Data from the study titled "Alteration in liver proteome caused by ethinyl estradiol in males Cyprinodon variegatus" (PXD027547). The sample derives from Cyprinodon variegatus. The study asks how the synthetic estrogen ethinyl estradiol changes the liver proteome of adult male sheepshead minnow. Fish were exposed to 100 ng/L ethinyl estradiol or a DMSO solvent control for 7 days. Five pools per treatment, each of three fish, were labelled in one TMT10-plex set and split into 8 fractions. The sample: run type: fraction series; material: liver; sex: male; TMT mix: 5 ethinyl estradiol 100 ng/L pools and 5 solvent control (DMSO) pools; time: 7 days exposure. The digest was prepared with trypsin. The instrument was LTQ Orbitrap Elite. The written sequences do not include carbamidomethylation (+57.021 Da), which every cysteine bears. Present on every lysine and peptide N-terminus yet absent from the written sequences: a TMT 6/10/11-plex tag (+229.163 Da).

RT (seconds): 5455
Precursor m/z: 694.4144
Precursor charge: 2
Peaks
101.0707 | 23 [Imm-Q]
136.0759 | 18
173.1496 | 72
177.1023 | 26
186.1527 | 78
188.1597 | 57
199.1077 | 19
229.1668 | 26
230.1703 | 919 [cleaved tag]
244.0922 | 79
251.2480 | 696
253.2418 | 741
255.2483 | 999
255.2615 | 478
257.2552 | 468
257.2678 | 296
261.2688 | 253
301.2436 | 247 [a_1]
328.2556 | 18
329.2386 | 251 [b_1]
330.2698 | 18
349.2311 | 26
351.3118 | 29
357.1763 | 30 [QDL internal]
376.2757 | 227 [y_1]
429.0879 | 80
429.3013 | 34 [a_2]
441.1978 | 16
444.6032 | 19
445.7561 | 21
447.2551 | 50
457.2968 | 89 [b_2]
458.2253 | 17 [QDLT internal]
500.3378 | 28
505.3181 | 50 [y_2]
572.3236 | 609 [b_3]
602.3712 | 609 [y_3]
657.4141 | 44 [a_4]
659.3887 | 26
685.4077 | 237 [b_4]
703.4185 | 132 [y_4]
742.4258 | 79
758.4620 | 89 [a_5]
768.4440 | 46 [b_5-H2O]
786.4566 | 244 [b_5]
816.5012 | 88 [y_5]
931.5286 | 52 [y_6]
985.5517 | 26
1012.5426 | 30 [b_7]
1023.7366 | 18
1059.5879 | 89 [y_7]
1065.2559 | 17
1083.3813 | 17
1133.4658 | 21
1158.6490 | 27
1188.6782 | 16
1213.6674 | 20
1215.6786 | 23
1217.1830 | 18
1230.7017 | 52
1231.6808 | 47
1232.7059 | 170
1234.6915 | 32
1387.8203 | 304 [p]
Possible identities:
- VQDLTPEK (0.99)
Modifications: only the fixed ones | Elemental formula: C56[13C]8H108N12[15N]2O19 | Theoretical neutral mass: 1386.8124 Da | Matched intensity: 46% | Source protein: Aspartate--tRNA ligase, cytoplasmic (A0A3Q2CH56) | Protein's organism: Cyprinodon variegatus | Neutral mass: 1386.814 Da | Residues whose order the peaks leave open: none